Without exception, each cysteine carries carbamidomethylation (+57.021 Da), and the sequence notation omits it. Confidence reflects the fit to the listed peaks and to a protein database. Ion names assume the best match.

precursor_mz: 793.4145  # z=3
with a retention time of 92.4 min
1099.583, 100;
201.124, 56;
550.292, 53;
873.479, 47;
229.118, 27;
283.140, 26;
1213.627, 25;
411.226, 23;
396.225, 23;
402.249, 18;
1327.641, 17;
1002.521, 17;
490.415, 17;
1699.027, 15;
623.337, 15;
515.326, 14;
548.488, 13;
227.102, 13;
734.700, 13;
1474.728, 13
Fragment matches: y3+ +NLR 402.25, y4+ +L 515.33, y7+ +TQE 873.48, y8+ +E 1002.52, y9+ +P 1099.58, y9++ 550.29, y10+ +N 1213.63, y11+ +N 1327.64, b2+ +EV 229.12, b4-H2O+ 411.23, a2+ 201.12, int PE 227.10, int PNA 283.14, int PNAI 396.23
Possible identities:
1. EVVTPNAINLNNPETQELNLR | highly likely, 90%
PTMs: none; Precursor mass error: -0.9 ppm; Bond coverage: 8 of 20; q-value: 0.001; Protein: Eukaryotic translation initiation factor 3 subunit A (RvY_14075-1, A0A1D1VQ38); Residues: 220-240; Precursor neutral mass: 2377.222 Da; Residues whose order the peaks leave open: E1-V2, V3-L10, T15-E17, N19-R21

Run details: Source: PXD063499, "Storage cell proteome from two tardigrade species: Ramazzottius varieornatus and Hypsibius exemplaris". Species in the dataset: Ramazzottius varieornatus and Hypsibius exemplaris. Recorded for this sample: material: storage cells; treatment: starved 48 h. Proteins were proteolysed with trypsin. Spectra were acquired by HCD fragmentation; the instrument was Orbitrap Exploris 480.